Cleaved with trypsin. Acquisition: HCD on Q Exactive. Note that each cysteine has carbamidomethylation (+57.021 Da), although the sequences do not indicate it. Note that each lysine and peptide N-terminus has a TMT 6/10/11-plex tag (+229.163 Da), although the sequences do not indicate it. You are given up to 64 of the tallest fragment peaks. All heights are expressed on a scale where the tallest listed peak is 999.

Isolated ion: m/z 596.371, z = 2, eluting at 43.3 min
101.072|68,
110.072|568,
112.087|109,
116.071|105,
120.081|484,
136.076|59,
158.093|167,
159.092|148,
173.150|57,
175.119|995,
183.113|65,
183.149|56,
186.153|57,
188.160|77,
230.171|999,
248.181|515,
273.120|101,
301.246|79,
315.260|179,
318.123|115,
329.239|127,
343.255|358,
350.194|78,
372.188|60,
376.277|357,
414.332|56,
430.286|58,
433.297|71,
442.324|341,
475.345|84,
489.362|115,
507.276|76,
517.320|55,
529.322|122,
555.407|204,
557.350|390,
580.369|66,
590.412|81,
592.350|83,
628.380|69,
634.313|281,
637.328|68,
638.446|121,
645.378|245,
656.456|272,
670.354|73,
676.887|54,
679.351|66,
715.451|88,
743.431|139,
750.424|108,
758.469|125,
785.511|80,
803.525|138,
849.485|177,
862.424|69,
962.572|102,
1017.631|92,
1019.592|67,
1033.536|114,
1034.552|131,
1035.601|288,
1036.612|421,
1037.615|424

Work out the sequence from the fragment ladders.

Neutral mass 1190.727 Da (precursor m/z 596.371, 2+).

y ladder, read from the C-terminal end, beginning with water plus a proton (19.018):
y1 175.119: +156.101 = R
y? 637.328: +462.209 = a stretch of undetermined residues
y? 750.424: +113.096 = L/I
y? 849.485: +99.061 = V
Subtract the last y ion from the whole peptide (MH+): 342.25 = L/I with the terminal +229.16

From a start of one proton (1.007), the b ions read from the N-terminal end:
b1 343.255: +342.248 = L/I with the terminal +229.16
b2 442.324: +99.069 = V
b3 555.407: +113.083 = L/I
b4 656.456: +101.049 = T
b5 803.525: +147.069 = F
Interval from the last b ion to the full peptide (MH+ less H2O): 370.20 = a stretch of undetermined residues

The complement of y 175.119 lies 214.10 from b 803.525: perhaps D + V (order unknown)

The steps fix LVLTF{214.10}R, where a mass stands for residues that they leave open. Any L could be I.

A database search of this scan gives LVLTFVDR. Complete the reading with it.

VD accounts for the 214.10 gap (calc. 214.095).
The whole peptide comes to 1190.723 Da, against 1190.727 measured.

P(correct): 99%
Fragment matches: 175.119 y1 +R, 637.328 y5, 750.424 y6 +L, 849.485 y7 +V, 343.255 b1 +L, 442.324 b2 +V, 555.407 b3 +L, 656.456 b4 +T, 803.525 b5 +F, 158.093 y1-NH3, 273.120 y2-NH3, 372.188 y3-NH3, 638.446 b4-H2O, 785.511 b5-H2O, 315.260 a1, 414.332 a2, 112.087 R-NH3 immonium, 120.081 F immonium, 230.171 whole tag
Another precursor seems to contribute: VLDWICR, 2+, precursor 595.83. Ions: 557.350 b3, 634.313 y4, 743.431 b4, 862.424 y6